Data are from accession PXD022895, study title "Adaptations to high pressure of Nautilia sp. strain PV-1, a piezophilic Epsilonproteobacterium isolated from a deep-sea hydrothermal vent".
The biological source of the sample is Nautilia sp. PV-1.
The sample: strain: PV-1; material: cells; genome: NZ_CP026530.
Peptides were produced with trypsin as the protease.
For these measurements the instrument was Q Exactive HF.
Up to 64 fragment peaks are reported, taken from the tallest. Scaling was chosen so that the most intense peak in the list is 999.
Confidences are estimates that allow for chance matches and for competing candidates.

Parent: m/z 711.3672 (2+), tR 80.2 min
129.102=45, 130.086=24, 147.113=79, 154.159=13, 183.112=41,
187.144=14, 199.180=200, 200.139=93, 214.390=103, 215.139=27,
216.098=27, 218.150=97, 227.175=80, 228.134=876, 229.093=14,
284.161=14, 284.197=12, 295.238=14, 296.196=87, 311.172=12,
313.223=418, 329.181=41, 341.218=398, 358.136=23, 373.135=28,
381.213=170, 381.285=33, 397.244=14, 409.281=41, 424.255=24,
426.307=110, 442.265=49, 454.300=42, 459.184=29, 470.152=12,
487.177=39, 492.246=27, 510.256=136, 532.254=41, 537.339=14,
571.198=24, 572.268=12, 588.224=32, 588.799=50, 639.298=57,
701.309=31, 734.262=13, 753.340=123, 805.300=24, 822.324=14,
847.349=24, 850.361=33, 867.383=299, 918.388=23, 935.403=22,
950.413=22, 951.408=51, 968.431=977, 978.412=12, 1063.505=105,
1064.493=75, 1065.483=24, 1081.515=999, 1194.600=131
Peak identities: 147.113 [y1 +K]; 218.150 [y2 +A]; 381.213 [y3 +Y]; 510.256 [y4 +E]; 639.298 [y5 +E]; 753.340 [y6 +N]; 867.383 [y7 +N]; 968.431 [y8 +T]; 1081.515 [y9 +L]; 1194.600 [y10 +I]; 228.134 [b3 +GGL]; 341.218 [b4 +I]; 454.300 [b5 +L]; 129.102 [y1-H2O]; 130.086 [y1-NH3]; 492.246 [y4-H2O]; 850.361 [y7-NH3]; 950.413 [y8-H2O]; 951.408 [y8-NH3]; 1063.505 [y9-H2O]; 1064.493 [y9-NH3]; 532.254 [y9-H2O++]; 588.799 [y10-H2O++]; 537.339 [b6-H2O]; 200.139 [a3]; 313.223 [a4]; 426.307 [a5]; 187.144 [int(LT-CO)]; 199.180 [int(LI-CO)]; 215.139 [int(LT)]; 216.098 [int(TN)]; 227.175 [int(LI)]; 229.093 [int(NN)]; 284.197 [int(GLI)]; 311.172 [int(LTN-H2O)]; 329.181 [int(LTN)]; 358.136 [int(NNE)]; 373.135 [int(NEE)]; 442.265 [int(ILTN)]; 459.184 [int(TNNE)]; 487.177 [int(NNEE)]
Best hit: GGLILTNNEEYAK - high
Modified residues: none; Elemental formula: C62H100N16O22; Mass error: +0.0 ppm; Bond coverage: 10 of 12; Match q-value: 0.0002; Protein: Serine hydroxymethyltransferase (glyA, B9L9J3); Location: 232-244; Measured neutral mass: 1420.720 Da; Stretches of unproven order: G1-L3